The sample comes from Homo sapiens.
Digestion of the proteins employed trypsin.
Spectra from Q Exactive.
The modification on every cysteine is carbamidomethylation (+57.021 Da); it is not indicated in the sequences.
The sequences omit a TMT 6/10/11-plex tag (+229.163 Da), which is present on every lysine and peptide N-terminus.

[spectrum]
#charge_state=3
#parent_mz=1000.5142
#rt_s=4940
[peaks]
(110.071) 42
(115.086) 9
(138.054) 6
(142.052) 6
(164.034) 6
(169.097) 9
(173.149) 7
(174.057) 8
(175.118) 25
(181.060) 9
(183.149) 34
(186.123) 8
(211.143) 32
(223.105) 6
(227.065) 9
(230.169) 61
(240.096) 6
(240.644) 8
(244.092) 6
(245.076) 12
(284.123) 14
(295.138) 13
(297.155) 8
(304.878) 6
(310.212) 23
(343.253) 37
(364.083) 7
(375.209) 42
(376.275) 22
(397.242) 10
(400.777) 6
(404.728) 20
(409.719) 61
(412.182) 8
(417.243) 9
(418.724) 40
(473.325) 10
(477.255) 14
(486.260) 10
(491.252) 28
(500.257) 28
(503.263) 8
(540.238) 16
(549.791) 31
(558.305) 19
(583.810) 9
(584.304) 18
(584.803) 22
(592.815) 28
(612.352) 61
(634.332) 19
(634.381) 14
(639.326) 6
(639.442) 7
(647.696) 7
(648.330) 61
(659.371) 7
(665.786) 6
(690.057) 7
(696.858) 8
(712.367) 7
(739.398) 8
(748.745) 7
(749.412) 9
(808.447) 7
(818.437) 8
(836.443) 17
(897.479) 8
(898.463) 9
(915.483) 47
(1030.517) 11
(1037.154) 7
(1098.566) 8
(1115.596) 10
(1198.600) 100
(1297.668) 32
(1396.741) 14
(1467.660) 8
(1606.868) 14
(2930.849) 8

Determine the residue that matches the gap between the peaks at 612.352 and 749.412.
Gap 137.060: histidine (H), residue mass 137.059.

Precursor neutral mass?
(m/z − 1.00728) × 3 = 2998.521 Da.

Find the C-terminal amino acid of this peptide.
The residue is arginine (R).

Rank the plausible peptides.
LPGDHSYVS(+79.97)QPLVVPADQQLEIER (strong, 90%)

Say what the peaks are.
110.071 (Imm-H) | 169.097 (int. PA) | 175.118 (y1+) | 183.149 (int. PL-CO) | 211.143 (int. PL) | 230.169 (tag ion) | 244.092 (int. DQ) | 284.123 (int. PAD) | 310.212 (int. PLV) | 343.253 (b1+) | 375.209 (b5++) | 409.719 (b6-H2O++) | 412.182 (int. PADQ) | 417.243 (y3+) | 418.724 (b6++) | 491.252 (b7-H2O++) | 500.257 (b7++) | 540.238 (int. PADQQ) | 549.791 (b8++) | 584.304 (b9-H3PO4++) | 584.803 (b9-H3PO4++ isotope) | 612.352 (b4+) | 648.330 (b10-H3PO4++) | 659.371 (y5+) | 696.858 (b11-H3PO4++) | 749.412 (b5+) | 808.447 (a6+) | 818.437 (b6-H2O+) | 836.443 (b6+) | 897.479 (y7-H2O+) | 898.463 (y7-NH3+) | 915.483 (y7+) | 1030.517 (y8+) | 1098.566 (b8+) | 1198.600 (y10+) | 1297.668 (y11+) | 1396.741 (y12+) | 1606.868 (y14+)

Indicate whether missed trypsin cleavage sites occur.
The peptide contains none.

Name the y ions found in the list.
y1, y3, y5, y7, y8, y10, y11, y12 and y14.

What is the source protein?
Protein FAM171A1 (FAM171A1, Q5VUB5), residues 590 to 613.

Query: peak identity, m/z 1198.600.
That peak, m/z 1198.600, is y10+: the last 10 residues (PADQQLEIER), charge 1+.